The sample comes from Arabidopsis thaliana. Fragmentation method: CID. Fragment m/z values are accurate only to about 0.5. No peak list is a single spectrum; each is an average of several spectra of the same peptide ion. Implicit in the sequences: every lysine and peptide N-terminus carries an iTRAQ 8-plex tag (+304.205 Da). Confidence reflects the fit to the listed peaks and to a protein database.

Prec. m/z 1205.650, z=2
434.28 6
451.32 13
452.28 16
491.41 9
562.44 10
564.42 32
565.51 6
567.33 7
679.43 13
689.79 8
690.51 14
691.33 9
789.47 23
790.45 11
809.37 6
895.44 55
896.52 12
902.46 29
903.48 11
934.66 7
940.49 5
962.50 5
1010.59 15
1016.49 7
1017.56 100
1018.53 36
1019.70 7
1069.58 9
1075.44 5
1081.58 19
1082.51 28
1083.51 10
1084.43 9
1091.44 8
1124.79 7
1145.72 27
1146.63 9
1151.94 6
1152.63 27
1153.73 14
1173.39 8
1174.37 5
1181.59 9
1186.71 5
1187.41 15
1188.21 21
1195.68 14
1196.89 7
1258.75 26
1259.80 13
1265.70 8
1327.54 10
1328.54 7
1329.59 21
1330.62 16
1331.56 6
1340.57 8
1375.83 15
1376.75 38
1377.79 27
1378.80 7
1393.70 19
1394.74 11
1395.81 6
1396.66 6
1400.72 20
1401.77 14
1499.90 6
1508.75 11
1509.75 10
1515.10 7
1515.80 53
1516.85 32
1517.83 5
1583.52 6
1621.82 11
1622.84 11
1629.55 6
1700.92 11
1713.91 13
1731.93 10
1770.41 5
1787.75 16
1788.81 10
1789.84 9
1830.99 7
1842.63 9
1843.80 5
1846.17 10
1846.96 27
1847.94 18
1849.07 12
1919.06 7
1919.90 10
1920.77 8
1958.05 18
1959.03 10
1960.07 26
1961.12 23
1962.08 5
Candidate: EQQVIDQLAADSEDLK
Conf.: near certain
Elemental formula: C89[13C]14H172N26[15N]2O37; Calculated mass: 2409.2849 Da; Share of listed intensity explained: 60%; Bond coverage: 13 of 15; Protein: Protein REDUCED CHLOROPLAST COVERAGE 1 (REC1, F4HS99)
Ions assigned:
  451.32 y1 +K
  564.42 y2 +L
  679.43 y3 +D
  895.44 y5 +SE
  1010.59 y6 +D
  1081.58 y7 +A
  1152.63 y8 +A
  1265.70 y9 +L
  1393.70 y10 +Q
  1508.75 y11 +D
  1621.82 y12 +I
  562.44 b2 +EQ
  690.51 b3 +Q
  789.47 b4 +V
  902.46 b5 +I
  1017.56 b6 +D
  1145.72 b7 +Q
  1258.75 b8 +L
  1400.72 b10 +AA
  1515.80 b11 +D
  1731.93 b13 +SE
  1846.96 b14 +D
  1376.75 y10-17
  1830.99 y14-18
  1713.91 b13-18
  1960.07 b15 or y15-17
  565.51 y2 isotope
  896.52 y5 isotope
  903.48 b5 isotope
  1018.53 b6 isotope
  1146.63 b7 isotope
  1153.73 y8 isotope
  1259.80 b8 isotope
  1377.79 y10-17 isotope
  1394.74 y10 isotope
  1401.77 b10 isotope
  1509.75 y11 isotope
  1516.85 b11 isotope
  1622.84 y12 isotope
  1847.94 b14 isotope